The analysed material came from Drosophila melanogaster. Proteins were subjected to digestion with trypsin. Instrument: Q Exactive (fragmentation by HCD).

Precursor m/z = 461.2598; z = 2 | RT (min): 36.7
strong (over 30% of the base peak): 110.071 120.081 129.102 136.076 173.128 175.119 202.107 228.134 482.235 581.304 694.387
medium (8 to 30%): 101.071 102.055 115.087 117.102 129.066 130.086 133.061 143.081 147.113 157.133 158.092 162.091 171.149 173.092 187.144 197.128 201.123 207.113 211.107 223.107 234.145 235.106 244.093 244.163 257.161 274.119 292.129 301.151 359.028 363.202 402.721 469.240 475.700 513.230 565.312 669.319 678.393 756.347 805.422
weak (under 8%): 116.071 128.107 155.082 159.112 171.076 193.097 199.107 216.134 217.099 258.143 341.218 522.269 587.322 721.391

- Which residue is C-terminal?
  Arginine [R].

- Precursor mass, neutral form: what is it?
  920.505 Da, obtained as 2 × (m/z − 1.00728).

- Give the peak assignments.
  694.387: y6, 228.134: b2, 136.076: imm Y, 175.119: y1, 581.304: y5, 482.235: y4, 211.107: b2-NH3, 158.092: y1-NH3, 805.422: y7-NH3, 101.071: imm Q, 402.721: y7-H2O^2, 341.218: b3

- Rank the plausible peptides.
  VQIVGSYR
ID confidence: high

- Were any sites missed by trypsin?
  It has none.

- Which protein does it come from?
  DNA replication licensing factor Mcm3 (Mcm3, Q9XYU1), residues 232 to 239.

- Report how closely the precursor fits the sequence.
  The deviation from the calculated m/z of 461.2613 is -3.2 ppm.

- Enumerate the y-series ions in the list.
  y1, y4, y5 and y6.